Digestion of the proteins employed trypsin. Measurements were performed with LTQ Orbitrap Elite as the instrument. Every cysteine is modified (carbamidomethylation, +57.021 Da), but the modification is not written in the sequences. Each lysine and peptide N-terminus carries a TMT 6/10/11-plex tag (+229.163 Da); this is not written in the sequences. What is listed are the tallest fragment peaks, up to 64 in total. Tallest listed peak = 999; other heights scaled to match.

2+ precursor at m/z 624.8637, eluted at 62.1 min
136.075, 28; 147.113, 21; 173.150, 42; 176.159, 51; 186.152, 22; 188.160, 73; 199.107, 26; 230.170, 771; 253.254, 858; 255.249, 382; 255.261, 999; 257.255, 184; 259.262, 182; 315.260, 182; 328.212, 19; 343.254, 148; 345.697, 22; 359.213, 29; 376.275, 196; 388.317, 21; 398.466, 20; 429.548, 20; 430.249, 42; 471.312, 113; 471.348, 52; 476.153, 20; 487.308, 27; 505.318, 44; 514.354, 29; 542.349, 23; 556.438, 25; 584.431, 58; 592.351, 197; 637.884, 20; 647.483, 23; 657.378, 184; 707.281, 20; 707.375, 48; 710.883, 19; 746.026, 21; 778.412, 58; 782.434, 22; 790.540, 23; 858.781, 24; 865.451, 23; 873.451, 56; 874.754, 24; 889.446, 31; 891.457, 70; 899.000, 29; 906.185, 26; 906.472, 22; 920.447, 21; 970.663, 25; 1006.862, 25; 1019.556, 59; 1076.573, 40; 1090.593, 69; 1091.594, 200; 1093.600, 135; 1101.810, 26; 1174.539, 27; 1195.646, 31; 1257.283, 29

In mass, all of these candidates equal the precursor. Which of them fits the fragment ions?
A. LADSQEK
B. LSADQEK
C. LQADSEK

Result: C, LQADSEK.

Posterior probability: 99%
Fragment annotation:
230.170  cleaved tag
315.260  a1
343.254  b1
376.275  y1
471.312  b2
487.308  y2-18
505.318  y2
514.354  a3
542.349  b3
592.351  y3
657.378  b4
707.375  y4
778.412  y5
873.451  b6
889.446  y6-17
906.472  y6